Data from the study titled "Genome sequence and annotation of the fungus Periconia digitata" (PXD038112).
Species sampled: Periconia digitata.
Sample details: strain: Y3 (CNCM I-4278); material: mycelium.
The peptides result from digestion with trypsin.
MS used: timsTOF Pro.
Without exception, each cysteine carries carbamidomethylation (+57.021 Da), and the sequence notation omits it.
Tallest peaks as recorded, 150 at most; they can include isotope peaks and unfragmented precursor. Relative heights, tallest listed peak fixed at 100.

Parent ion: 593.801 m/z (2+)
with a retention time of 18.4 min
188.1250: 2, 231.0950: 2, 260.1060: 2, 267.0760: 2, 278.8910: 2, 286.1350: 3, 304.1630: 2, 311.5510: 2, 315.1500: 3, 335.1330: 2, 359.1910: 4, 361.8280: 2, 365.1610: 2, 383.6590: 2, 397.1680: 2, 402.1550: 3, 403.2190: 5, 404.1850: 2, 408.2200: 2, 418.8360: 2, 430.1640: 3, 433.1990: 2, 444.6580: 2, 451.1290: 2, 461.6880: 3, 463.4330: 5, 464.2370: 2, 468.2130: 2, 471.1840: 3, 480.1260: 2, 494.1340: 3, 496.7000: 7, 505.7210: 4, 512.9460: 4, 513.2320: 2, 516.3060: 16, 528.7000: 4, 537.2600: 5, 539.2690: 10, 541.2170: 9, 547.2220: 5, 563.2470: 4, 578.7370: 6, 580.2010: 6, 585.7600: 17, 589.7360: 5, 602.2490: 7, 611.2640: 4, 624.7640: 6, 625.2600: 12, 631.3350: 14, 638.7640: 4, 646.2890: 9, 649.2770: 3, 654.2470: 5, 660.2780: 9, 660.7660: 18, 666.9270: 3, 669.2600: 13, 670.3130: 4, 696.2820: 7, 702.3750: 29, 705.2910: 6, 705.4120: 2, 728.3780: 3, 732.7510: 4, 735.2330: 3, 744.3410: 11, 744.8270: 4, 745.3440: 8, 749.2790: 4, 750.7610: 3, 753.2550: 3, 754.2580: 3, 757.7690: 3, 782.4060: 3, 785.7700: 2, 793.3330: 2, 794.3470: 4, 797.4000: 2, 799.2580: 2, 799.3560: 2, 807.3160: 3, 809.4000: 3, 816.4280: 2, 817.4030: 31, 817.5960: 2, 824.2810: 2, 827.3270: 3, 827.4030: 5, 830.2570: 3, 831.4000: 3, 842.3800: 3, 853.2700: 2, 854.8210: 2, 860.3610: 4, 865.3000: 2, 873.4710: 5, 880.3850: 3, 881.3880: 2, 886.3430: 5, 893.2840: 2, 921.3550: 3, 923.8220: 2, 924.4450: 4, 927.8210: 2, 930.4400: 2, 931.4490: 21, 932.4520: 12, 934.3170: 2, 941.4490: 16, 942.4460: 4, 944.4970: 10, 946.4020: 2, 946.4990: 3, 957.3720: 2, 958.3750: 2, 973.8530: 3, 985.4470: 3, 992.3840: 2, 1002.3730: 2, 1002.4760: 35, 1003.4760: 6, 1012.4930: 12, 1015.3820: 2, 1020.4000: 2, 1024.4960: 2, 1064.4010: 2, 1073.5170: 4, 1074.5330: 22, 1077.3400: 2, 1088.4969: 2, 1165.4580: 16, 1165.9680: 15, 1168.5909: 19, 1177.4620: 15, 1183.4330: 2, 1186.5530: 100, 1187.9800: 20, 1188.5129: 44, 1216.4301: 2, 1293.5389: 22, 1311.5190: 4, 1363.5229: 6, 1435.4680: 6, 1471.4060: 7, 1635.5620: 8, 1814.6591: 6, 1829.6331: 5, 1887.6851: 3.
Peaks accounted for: 516.3060: y4, 631.3350: y5 +D, 702.3750: y6 +A, 817.4030: y7 +D, 931.4490: y8 +N, 1002.4760: y9 +A, 1073.5170: y10 +A, 537.2600: y10²⁺, 1012.4930: b10, 985.4470: y9-NH3, 468.2130: b5-NH3, 932.4520: y8 M+1, 1003.4760: y9 M+1
Best hit: IAANDADLEVR
Estimated confidence: 0.99
Mods: none
Taxon: Periconia digitata
Precursor neutral mass: 1185.587 Da
Order not fixed by the main ion series: L8-V10